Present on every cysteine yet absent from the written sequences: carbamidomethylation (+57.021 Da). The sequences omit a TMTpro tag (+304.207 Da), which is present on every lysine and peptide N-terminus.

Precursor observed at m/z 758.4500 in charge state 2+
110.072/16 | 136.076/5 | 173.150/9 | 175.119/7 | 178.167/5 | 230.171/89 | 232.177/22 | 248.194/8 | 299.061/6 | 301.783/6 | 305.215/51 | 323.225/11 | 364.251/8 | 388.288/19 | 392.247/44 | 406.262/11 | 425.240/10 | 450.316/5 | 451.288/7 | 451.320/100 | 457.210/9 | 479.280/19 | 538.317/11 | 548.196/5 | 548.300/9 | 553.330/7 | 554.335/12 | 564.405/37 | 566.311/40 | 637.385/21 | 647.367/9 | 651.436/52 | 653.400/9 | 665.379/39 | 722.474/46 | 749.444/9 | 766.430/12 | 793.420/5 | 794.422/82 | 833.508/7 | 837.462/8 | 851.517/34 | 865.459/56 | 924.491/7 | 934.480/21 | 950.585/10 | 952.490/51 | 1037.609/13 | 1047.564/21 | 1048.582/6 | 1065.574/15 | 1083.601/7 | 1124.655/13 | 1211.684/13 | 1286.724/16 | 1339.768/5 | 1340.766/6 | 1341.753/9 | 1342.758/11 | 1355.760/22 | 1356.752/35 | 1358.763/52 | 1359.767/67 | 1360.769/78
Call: SSSVEASLK
Est. probability: 99%
Alternatives: none found
Chemical formula: C53[13C]14H116N12[15N]4O22; Theoretical neutral mass: 1514.8801 Da; Precursor mass error: +3.5 ppm; Cleavages seen: 8 of 8; Order not fixed by the main ion series: none
What each peak is: 451.320 is y1, 794.422 is b5, 865.459 is b6, 651.436 is y3, 952.490 is b7, 305.215 is tag ion, 722.474 is y4, 392.247 is b1, 566.311 is b3, 665.379 is b4, 564.405 is y2, 851.517 is y5, 1047.564 is b8-H2O, 934.480 is b7-H2O, 637.385 is a4, 479.280 is b2, 1065.574 is b8, 1037.609 is y7, 1124.655 is y8, 766.430 is a5, 538.317 is a3, 950.585 is y6, 749.444 is precursor-H2O++, 548.300 is b3-H2O, 647.367 is b4-H2O, 364.251 is a1, 837.462 is a6, 924.491 is a7, 833.508 is y5-H2O, 451.288 is a2

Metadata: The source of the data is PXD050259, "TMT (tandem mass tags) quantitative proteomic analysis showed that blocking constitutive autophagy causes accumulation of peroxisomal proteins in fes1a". Sample from Arabidopsis thaliana. Experimental condition: material: seedlings; medium: MS solid medium. The protein sample was treated with trypsin for digestion. How were the spectra acquired? On Q Exactive HF, using HCD.